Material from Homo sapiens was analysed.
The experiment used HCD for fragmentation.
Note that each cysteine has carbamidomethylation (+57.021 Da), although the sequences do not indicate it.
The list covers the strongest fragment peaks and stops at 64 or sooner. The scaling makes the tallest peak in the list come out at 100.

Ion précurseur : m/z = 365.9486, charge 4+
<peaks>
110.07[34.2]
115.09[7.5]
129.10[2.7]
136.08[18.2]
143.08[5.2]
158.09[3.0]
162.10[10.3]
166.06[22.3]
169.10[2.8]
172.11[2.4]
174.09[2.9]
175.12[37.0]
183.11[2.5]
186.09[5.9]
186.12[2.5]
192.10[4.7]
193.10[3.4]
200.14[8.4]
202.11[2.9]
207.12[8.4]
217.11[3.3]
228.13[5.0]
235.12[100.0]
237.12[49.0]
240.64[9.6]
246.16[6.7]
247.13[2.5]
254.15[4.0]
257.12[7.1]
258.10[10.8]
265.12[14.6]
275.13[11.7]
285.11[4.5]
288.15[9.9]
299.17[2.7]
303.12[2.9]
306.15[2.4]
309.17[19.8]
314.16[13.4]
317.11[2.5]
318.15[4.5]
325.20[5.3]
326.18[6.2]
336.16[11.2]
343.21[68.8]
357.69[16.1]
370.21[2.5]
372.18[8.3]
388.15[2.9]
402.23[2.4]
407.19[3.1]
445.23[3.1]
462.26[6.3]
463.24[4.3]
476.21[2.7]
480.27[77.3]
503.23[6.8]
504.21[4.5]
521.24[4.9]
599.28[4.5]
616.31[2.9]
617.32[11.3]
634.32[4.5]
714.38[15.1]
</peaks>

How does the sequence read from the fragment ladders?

With m/z 365.9486 and charge 4+, the precursor has a neutral mass of 1459.765 Da.

y series (read from the C-terminus; start 19.018, water plus a proton):
y1 175.12: +156.10 = R
y2 246.16: +71.04 = A
y3 343.21: +97.05 = P
y4 480.27: +137.06 = H
y5 617.32: +137.05 = H
y6 714.38: +97.06 = P
Going from the last y ion to the whole peptide (MH+): 746.39 = an unassigned stretch

The b ions, taken from the N-terminus, build up from a proton (1.007):
b2 265.12: +264.11 = possibly T + Y
b3 336.16: +71.04 = A
b4 407.19: +71.03 = A
b5 521.24: +114.05 = N
b6 634.32: +113.08 = L/I

Between the cleavages of b 634.32 and y 714.38, by the precursor mass: 113.08 = L/I

Combined: <264.11>AANLLPHHPAR. These steps give only the mass of each gap. Leu and Ile weigh the same, so both are written L.

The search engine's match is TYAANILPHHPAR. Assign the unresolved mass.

264.11 = TY (calculated 264.111)
Whole peptide: calculated 1459.768 Da, measured 1459.765.

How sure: 99%
Identified fragments:
imm. H: 110.07
internal-AA-CO: 115.09
imm. Y: 136.08
internal-AA: 143.08
y1-NH3: 158.09
internal-PA: 169.10
y3++: 172.11
y1: 175.12
internal-AN: 186.09
internal-NI-CO: 200.14
internal-PH-CO: 207.12
internal-NI: 228.13
internal-PH: 235.12
a2: 237.12
y4++: 240.64
y2: 246.16
internal-HH-CO: 247.13
internal-AAN: 257.12
b2: 265.12
internal-HH: 275.13
internal-ANI: 299.17
y5++: 309.17
b3-H2O: 318.15
y3-H2O: 325.20
y3-NH3: 326.18
b3: 336.16
y3: 343.21
y6++: 357.69
internal-AANI: 370.21
internal-PHH: 372.18
b4: 407.19
y4-H2O: 462.26
y4-NH3: 463.24
y4: 480.27
b5-H2O: 503.23
b5-NH3: 504.21
b5: 521.24
b6-H2O: 616.31
y5: 617.32
b6: 634.32
y6: 714.38